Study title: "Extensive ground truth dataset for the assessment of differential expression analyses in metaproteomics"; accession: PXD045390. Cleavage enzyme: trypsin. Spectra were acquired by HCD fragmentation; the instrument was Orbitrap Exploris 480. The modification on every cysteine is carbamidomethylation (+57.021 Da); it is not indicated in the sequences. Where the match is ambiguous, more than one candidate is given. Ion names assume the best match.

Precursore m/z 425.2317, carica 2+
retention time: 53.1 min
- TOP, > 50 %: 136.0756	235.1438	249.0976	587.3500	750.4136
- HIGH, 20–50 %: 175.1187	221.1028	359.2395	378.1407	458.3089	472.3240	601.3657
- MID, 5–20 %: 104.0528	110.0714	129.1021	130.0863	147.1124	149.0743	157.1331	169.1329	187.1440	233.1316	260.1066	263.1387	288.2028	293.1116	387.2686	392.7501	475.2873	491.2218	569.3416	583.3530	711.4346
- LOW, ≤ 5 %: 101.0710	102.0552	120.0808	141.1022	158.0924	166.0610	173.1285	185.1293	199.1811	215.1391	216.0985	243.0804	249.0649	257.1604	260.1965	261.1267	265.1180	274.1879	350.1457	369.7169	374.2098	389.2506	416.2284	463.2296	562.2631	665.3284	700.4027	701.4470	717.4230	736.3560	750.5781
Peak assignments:
175.1187	y1 +R
288.2028	y2 +L
359.2395	y3 +A
472.3240	y4 +L
601.3657	y5 +E
369.7169	y6++ +H
249.0976	b2 +(-17.03)-QH
378.1407	b3 +E
491.2218	b4 +L
562.2631	b5 +A
158.0924	y1-NH3
583.3530	y5-H2O
221.1028	a2
350.1457	a3
463.2296	a4
416.2284	prec-H2O++
101.0710	imm Q
102.0552	imm E
110.0714	imm H
Proposed peptides:
1) (-17.03)-QHELALR 99%
Mods: cyclisation to pyroglutamate on the N-terminus
Error: -1.9 ppm
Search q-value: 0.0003
Stretches of unproven order: none
Probable second peptide in the scan: VYEAIVR [z=2] - b2 263.1387, y2 274.1879, y3 387.2686, y4 458.3089, y5 587.3500, y6 750.4136